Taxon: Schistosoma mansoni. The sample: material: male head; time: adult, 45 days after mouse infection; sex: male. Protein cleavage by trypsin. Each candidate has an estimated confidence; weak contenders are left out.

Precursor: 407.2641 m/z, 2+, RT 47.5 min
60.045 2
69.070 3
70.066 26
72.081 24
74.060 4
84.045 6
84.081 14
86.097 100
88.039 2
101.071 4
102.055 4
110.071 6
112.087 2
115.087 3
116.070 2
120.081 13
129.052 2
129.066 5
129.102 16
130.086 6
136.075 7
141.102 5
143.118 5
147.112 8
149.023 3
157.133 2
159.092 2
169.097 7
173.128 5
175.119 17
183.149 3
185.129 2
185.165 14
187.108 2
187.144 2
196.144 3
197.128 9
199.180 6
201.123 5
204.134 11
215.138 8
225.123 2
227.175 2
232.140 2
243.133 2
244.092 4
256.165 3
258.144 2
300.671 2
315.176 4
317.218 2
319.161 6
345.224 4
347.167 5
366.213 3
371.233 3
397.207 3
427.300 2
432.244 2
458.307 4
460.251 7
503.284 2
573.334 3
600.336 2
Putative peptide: QIAALIGK, 0.90
Modifications: none | Formula: C37H68N10O10 | Calculated mass: 812.5120 Da | Error: +2.0 ppm | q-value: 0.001 | Protein match: Putative mitochondrial carrier (G4VHS7) | Location: 194-201 | Organism: Schistosoma mansoni | Neutral mass: 812.514 Da
Interpreted peaks:
| m/z | ion |
|---|---|
| 84.045 | imm. Q-NH3 |
| 84.081 | imm. K-NH3 |
| 86.097 | imm. L/I |
| 101.071 | a1 |
| 129.102 | y1-H2O |
| 130.086 | y1-NH3 |
| 147.112 | y1 |
| 187.108 | y2-NH3 |
| 204.134 | y2 |
| 225.123 | b2-NH3 |
| 256.165 | int(IAA) |
| 317.218 | y3 |
| 366.213 | b4-H2O |